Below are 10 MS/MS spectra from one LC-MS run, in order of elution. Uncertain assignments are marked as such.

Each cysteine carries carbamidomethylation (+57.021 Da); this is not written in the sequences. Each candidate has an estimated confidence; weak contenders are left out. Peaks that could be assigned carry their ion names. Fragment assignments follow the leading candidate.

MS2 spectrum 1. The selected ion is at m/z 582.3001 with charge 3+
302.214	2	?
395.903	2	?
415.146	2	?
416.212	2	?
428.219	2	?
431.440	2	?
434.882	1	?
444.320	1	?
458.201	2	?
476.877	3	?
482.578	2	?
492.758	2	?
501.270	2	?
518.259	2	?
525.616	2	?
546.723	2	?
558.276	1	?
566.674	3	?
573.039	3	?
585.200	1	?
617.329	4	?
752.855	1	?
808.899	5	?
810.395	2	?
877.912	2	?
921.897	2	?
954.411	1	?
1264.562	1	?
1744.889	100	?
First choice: no reliable match
Neutral mass: 1743.878 Da

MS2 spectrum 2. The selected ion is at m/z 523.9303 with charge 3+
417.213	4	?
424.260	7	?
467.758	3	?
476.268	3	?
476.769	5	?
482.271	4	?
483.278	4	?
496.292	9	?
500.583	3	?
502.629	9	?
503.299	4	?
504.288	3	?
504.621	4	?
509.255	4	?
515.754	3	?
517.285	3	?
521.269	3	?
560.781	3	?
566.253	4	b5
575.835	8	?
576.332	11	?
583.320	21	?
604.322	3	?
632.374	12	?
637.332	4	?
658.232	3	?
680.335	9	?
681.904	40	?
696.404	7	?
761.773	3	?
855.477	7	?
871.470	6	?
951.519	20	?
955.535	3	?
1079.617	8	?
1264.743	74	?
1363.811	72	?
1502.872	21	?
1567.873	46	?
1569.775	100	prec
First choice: AHLEDLAEKDATEK - 0.30
Neutral mass: 1568.769 Da
Another precursor seems to contribute: GM(ox)VLAKPGTITPHTK/3 at m/z 522.96, with 482.271 [y4]; 583.320 [y5]; 696.404 [y6]; 871.470 [b9]; 1079.617 [y10]

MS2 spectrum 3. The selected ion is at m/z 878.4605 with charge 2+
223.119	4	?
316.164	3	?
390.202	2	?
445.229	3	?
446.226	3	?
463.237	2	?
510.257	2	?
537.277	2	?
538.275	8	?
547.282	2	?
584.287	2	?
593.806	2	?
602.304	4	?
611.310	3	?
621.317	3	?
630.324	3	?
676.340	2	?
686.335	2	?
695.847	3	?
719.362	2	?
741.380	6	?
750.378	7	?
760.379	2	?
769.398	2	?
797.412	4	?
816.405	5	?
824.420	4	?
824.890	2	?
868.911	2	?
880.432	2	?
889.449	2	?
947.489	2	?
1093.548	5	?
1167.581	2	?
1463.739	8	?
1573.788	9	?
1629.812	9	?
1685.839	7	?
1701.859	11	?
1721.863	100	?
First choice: no peptide assigned
Neutral mass: 1754.906 Da

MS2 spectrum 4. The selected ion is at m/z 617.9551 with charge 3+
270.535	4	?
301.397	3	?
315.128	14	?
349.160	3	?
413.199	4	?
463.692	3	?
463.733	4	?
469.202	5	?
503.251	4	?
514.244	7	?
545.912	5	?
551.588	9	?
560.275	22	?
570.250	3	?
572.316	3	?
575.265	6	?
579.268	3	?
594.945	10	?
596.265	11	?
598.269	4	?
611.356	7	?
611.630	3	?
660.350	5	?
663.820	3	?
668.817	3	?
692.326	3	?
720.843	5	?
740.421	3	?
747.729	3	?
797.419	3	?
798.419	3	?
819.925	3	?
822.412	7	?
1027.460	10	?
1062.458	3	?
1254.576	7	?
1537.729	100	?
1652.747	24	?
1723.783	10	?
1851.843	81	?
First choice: no reliable match
Neutral mass: 1850.843 Da

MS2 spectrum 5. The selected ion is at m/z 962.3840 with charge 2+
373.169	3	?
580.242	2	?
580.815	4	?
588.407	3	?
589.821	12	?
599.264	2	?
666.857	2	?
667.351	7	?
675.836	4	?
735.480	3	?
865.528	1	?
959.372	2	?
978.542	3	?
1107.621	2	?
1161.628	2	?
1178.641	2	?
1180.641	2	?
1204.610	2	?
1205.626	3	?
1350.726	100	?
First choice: no peptide assigned
Neutral mass: 1922.753 Da

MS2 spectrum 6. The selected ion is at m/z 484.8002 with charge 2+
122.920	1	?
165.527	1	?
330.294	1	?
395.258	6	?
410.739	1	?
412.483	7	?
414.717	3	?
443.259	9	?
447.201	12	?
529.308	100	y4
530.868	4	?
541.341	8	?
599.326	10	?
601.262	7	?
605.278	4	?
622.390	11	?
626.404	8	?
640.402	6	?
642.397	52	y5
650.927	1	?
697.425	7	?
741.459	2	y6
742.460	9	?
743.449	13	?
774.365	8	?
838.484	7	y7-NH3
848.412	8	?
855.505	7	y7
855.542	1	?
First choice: LNVLERPK - 0.60
Neutral mass: 967.586 Da

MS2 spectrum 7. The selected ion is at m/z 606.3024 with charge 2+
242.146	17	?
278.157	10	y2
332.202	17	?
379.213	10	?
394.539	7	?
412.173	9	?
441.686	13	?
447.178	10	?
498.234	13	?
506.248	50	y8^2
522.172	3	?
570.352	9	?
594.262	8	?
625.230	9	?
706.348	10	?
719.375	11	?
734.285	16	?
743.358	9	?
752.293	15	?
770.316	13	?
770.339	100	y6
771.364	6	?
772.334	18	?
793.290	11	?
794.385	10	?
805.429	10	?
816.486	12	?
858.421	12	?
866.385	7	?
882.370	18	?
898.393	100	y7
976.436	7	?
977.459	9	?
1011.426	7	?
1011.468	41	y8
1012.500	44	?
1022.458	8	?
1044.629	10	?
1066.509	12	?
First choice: TVLQYDDVMK - 0.65
Neutral mass: 1210.590 Da

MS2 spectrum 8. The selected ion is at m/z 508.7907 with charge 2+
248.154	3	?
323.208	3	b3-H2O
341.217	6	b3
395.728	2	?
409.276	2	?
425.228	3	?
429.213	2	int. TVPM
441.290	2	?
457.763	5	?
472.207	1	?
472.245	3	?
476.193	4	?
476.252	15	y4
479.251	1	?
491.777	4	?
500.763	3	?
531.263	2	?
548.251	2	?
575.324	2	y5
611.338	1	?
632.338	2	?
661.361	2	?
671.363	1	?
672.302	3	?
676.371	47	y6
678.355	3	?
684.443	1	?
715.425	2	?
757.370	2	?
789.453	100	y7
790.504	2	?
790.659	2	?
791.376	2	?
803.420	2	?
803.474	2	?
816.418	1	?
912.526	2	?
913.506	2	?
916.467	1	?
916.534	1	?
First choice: NIITVPMTK - 0.80
Neutral mass: 1015.567 Da

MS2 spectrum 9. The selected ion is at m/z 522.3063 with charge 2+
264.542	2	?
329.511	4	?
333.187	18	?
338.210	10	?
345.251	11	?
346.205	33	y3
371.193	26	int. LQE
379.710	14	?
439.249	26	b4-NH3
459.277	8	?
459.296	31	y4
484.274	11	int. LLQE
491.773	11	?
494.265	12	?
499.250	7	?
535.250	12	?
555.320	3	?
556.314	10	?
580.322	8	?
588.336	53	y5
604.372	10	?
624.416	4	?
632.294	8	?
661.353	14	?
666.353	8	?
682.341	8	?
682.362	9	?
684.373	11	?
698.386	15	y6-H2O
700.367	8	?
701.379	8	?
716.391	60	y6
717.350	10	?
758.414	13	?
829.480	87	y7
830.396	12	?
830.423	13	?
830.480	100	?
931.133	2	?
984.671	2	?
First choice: TLLQELAQK - 0.95
Mass error: -4.0 ppm
Cleavages seen: 5 of 8
Neutral mass: 1042.598 Da

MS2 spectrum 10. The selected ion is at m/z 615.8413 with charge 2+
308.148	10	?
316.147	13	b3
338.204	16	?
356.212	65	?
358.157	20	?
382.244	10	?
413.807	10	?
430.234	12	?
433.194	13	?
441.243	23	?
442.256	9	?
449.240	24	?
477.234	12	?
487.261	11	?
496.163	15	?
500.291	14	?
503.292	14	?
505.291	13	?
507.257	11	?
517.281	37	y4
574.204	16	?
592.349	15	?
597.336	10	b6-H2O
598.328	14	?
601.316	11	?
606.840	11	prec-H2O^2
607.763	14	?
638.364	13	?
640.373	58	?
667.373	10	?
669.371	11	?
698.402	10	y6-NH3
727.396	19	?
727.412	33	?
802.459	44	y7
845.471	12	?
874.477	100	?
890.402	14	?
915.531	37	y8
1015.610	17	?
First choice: TDVISVVPLCK - 0.70
Neutral mass: 1229.668 Da

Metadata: The sample was prepared from Nicotiana benthamiana. Agroinfiltrated leaves; biotin 200 µM for 6 h; RIPA lysis, desalting, streptavidin bead enrichment, on-bead trypsin digestion; nanoElute 2 with timsTOF Pro 2, DDA. Anti-Flag immunoprecipitation runs on Q Exactive Plus. Enzyme used for proteolysis: trypsin.